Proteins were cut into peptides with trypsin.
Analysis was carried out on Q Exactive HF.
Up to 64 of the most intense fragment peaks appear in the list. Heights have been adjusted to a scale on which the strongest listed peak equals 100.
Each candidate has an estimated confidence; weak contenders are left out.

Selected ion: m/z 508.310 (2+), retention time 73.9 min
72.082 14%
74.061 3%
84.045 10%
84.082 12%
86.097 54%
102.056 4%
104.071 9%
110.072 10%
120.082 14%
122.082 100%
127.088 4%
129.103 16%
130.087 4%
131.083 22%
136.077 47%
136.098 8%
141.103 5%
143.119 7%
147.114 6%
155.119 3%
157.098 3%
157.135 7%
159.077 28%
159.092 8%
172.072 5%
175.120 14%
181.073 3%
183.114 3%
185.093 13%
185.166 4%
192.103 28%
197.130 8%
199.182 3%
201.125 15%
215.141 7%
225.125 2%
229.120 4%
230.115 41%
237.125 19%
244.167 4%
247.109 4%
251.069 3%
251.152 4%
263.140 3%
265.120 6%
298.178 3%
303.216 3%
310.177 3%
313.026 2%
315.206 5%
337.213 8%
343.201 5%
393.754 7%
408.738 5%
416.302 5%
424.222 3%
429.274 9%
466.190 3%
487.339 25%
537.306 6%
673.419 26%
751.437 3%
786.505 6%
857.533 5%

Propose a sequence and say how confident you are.
SAALWALKR, 99%

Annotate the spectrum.
175.120 y1, 303.216 y2, 416.302 y3, 487.339 y4, 673.419 y5, 337.213 y5++, 786.505 y6, 393.754 y6++, 857.533 y7, 429.274 y7++, 159.077 b2, 230.115 b3, 343.201 b4, 131.083 a2, 315.206 a4, 84.082 immonium K-NH3, 86.097 immonium L/I, 159.092 immonium W

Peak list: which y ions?
y1, y2, y3, y4, y5, y6 and y7.

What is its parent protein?
Hemelipoglycoprotein, putative (IscW_ISCW012424, B7QGE3, Ixodes scapularis), residues 334 to 342.

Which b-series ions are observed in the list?
b2, b3 and b4.

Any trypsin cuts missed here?
1, namely after K8.